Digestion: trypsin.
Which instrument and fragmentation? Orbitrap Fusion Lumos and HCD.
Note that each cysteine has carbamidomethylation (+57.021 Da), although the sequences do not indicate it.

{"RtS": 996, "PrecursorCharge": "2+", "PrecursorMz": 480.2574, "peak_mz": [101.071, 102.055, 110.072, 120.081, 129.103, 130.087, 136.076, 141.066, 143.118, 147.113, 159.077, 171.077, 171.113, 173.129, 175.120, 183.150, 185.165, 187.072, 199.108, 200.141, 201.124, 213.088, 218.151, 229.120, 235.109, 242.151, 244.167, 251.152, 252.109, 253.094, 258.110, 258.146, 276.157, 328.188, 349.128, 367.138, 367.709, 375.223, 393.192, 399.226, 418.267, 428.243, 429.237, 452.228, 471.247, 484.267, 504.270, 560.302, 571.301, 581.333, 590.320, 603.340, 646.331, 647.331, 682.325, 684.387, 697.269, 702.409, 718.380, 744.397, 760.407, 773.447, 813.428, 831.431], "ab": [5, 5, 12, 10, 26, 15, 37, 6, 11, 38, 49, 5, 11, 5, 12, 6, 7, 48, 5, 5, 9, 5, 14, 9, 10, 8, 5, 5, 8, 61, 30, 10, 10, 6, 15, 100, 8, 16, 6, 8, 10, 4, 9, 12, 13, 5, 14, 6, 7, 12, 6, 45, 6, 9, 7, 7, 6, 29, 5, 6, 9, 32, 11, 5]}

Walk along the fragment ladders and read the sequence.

The neutral mass calculated from the precursor m/z 480.2574 and charge 2+ is 958.500 Da.

The y ladder begins at 19.018 (water plus a proton) and is read from the C-terminus:
y1 147.113: +128.095 = K
y2 276.157: +129.044 = E
y3 375.223: +99.066 = V
y4 504.270: +129.047 = E
y5 603.340: +99.070 = V
y6 702.409: +99.069 = V
y7 773.447: +71.038 = A
From the final y ion to the whole peptide (MH+): 186.06 = a gap (could be W, or A + D, or E + G, in either order)

From a start of one proton (1.007), the b ions read from the N-terminal end:
b ion 187.072: +186.065 = a gap (could be W, or A + D, or E + G, in either order)
b ion 258.110: +71.038 = A

The steps fix (186.065 Da)AVVEVEK, where a mass stands for residues that they leave open.

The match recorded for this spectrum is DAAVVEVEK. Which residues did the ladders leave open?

The gap of 186.065 is DA, calculated 186.064.
Whole peptide: calculated 958.497 Da, measured 958.500.

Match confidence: 99%
Fragment annotation: 102.055 = immonium E, 129.103 = y1-H2O, 130.087 = y1-NH3, 147.113 = y1, 159.077 = a2, 187.072 = b2, 242.151 = int. AAV, 258.110 = b3, 258.146 = y2-H2O, 276.157 = y2, 328.188 = int. VVE, 375.223 = y3, 399.226 = int. AVVE, 471.247 = parent-H2O(2+), 504.270 = y4, 603.340 = y5, 684.387 = y6-H2O, 702.409 = y6, 773.447 = y7